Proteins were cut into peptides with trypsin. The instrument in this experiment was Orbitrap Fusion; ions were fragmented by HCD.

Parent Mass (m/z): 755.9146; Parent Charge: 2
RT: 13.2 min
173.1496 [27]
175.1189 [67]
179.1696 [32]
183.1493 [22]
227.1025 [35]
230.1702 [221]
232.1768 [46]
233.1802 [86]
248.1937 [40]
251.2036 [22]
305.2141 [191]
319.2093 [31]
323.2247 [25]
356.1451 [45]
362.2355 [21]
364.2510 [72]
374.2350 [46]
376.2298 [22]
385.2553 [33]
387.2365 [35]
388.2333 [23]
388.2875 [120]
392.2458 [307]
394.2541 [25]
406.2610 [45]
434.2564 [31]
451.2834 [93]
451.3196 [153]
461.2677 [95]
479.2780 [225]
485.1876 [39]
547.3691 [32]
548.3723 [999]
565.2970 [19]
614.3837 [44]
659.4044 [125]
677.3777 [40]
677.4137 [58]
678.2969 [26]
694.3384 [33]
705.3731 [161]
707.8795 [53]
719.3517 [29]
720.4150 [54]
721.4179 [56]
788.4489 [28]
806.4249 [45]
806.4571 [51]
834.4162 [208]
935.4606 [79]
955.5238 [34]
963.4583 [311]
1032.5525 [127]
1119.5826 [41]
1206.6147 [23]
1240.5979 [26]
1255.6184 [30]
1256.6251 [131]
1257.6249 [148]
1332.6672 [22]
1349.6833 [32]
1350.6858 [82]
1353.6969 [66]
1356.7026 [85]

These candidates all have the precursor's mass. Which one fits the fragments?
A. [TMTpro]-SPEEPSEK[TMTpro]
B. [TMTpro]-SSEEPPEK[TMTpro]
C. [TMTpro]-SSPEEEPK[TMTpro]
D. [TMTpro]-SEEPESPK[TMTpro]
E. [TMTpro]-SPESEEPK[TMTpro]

C, namely [TMTpro]-SSPEEEPK[TMTpro].

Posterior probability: 0.99
Peak identities: y2+ 548.37, b6+ 963.46, b1+ 392.25, b2+ 479.28, b5+ 834.42, whole tag 305.21, b4+ 705.37, y1+ 451.32, y6+ 1032.55, y3-H2O+ 659.40, b2-H2O+ 461.27, a2+ 451.28, a6+ 935.46, a1+ 364.25, y3+ 677.41, y4+ 806.46, a5+ 806.42, int. PEE 356.15, y7+ 1119.58, a4+ 677.38, int. PEEE 485.19, int. PE 227.10, y4-H2O+ 788.45